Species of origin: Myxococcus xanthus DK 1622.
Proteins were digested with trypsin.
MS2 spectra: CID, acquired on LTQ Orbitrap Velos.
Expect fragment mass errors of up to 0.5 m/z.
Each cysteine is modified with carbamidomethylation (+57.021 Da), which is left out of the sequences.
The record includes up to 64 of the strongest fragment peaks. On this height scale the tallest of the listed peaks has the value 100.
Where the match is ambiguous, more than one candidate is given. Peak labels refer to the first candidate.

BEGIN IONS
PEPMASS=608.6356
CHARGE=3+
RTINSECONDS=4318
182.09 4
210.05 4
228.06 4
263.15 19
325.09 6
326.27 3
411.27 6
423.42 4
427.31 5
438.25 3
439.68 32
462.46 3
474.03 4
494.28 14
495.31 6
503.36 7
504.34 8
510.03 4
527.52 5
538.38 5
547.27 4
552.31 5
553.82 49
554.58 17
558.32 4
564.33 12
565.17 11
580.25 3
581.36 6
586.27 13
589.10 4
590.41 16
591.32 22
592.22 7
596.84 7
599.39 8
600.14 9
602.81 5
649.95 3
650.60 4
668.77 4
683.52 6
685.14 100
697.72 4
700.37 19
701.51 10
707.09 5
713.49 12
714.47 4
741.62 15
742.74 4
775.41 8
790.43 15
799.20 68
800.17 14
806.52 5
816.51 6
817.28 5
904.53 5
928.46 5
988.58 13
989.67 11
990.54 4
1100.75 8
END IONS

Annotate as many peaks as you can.
564.33 [y4] | 439.68 [y7^2] | 504.34 [y8^2] | 553.82 [y9^2] | 685.14 [y11^2] | 741.62 [y12^2] | 799.20 [y13^2] | 228.06 [b2] | 547.27 [y4-17] | 210.05 [b2-18] | 325.09 [b3-18] | 438.25 [b4-18] | 586.27 [b5-17] | 700.37 [b6-18] | 928.46 [b8-18] | 701.51 [b6-18 iso1]

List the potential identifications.
QVDLFDVETGRPYER - 99%